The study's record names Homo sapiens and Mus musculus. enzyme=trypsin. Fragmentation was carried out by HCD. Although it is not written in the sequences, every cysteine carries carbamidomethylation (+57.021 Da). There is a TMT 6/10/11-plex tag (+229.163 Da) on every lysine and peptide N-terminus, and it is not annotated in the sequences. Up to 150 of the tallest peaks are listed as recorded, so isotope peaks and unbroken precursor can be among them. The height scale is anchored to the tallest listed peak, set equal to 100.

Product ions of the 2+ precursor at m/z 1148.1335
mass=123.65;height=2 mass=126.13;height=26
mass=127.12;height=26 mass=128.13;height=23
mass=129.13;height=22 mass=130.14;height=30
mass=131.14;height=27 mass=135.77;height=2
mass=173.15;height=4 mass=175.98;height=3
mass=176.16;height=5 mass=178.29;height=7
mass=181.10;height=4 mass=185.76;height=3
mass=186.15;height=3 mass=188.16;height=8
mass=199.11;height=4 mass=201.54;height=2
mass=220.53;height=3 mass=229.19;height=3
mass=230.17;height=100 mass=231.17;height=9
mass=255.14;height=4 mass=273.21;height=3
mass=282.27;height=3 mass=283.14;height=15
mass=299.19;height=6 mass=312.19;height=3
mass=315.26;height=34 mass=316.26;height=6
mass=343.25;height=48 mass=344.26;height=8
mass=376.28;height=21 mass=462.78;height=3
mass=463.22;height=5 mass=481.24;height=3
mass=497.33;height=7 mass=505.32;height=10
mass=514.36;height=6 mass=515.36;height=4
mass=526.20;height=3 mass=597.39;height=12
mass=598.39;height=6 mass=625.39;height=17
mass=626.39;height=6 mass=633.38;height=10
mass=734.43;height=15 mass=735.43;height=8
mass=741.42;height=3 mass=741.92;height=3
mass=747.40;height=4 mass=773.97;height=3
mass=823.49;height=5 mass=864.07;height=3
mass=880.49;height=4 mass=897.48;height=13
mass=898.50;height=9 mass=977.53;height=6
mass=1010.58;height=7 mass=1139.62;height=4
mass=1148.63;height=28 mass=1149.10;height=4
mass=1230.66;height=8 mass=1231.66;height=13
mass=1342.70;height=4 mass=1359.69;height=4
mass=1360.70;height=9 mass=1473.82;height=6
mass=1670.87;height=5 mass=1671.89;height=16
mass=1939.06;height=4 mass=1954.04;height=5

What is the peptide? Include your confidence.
{"LPGQPTIEGYLYTQEK": "99%"}

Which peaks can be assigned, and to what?
230.17 = cleaved tag | 343.25 = b1 | 315.26 = a1 | 130.14 = reporter | 131.14 = reporter | 126.13 = reporter | 127.12 = reporter | 128.13 = reporter | 129.13 = reporter | 376.28 = y1 | 625.39 = b4 | 283.14 = internal PGQ | 734.43 = y4 | 897.48 = y5 | 597.39 = a4 | 505.32 = y2 | 633.38 = y3 | 231.17 = cleaved tag iso1 | 344.26 = b1 iso1 | 735.43 = y4 iso1 | 1230.66 = y8 | 497.33 = b3 | 1010.58 = y6 | 316.26 = a1 iso1 | 598.39 = a4 iso1 | 626.39 = b4 iso1 | 1670.87 = y12 | 463.22 = internal IEGY | 823.49 = b6 | 1359.69 = y9 | 1139.62 = precursor-NH3++ | 199.11 = internal PT | 181.10 = internal PT-H2O | 312.19 = internal PTI | 481.24 = internal PGQPT